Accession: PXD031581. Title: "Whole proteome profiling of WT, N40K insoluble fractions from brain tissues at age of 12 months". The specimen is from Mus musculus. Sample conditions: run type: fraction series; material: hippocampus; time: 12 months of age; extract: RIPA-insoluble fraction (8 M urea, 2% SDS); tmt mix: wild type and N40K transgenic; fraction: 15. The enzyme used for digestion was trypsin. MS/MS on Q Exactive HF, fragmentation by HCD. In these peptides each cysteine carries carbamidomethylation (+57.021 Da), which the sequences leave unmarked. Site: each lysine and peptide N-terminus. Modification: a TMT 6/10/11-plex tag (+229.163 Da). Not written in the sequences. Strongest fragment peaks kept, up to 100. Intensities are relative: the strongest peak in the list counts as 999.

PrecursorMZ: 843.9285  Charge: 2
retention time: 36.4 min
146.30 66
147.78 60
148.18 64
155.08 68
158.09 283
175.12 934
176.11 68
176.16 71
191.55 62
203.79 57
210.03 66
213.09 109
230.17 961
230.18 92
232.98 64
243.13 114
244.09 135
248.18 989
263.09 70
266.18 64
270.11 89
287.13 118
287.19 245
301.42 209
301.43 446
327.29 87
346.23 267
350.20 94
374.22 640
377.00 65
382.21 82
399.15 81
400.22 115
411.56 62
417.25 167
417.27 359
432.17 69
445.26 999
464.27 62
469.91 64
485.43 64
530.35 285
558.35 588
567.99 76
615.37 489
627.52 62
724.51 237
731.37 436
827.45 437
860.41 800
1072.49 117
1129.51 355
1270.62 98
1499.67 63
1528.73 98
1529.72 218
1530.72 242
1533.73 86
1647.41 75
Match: GSALGPDEAGGELER, probability 99%
Mods: only the fixed ones
Theoretical neutral mass: 1685.8423 Da
Share of listed intensity explained: 69%
Bond coverage: 9 of 14
Source protein: Liprin-alpha-3 (Ppfia3, P60469)
Species: Mus musculus
Measured neutral mass: 1685.842 Da
Fragment annotation: 445.26 b3 | 230.17 cleaved tag | 175.12 y1 | 860.41 y8 | 374.22 b2 | 558.35 b4 | 615.37 b5 | 827.45 b7 | 731.37 y7 | 417.27 a3 | 1129.51 y11 | 530.35 a4 | 158.09 y1-NH3 | 346.23 a2 | 287.19 b1 | 417.25 y3 | 244.09 int GGE | 287.13 y2-NH3 | 1072.49 y10 | 400.22 y3-NH3 | 243.13 int EL | 213.09 int PD | 1270.62 b12 | 270.11 int GPD | 399.15 int GPDE | 155.08 int GP